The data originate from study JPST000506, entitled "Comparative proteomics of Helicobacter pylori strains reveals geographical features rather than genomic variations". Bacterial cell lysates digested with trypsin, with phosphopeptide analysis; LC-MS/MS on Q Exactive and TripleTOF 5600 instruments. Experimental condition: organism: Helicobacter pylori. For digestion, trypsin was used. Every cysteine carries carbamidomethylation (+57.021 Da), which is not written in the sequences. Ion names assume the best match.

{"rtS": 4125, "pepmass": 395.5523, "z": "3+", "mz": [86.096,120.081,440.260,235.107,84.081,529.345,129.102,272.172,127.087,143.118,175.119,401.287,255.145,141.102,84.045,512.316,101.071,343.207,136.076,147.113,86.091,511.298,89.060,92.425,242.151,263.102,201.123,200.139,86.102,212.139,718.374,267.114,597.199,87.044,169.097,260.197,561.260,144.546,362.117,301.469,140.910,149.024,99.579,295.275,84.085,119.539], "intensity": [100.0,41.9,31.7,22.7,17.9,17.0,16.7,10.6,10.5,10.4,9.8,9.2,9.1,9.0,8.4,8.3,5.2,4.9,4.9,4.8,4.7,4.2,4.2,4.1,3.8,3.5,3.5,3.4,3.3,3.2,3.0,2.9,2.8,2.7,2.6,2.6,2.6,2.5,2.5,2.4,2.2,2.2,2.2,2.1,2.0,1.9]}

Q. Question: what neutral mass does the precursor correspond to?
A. The m/z less the proton mass (1.00728), all multiplied by 3, is 1183.635 Da.

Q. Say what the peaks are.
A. y1 (175.12), y2 (272.17), y3 (343.21), y4 (440.26), y5 (511.30), b2 (263.10), b5 (561.26), y2-NH3 (255.15), a2 (235.11), internal AP-CO (141.10), internal AP (169.10), internal LQ (242.15), Q-NH3 immonium (84.05), L/I immonium (86.10), Q immonium (101.07), F immonium (120.08)

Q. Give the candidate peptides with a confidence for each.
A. FDLQGIAPAPR
Posterior probability: 99%

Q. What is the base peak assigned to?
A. The peak at m/z 86.096 is the ion L/I immonium, which here means the immonium ion of leucine or isoleucine.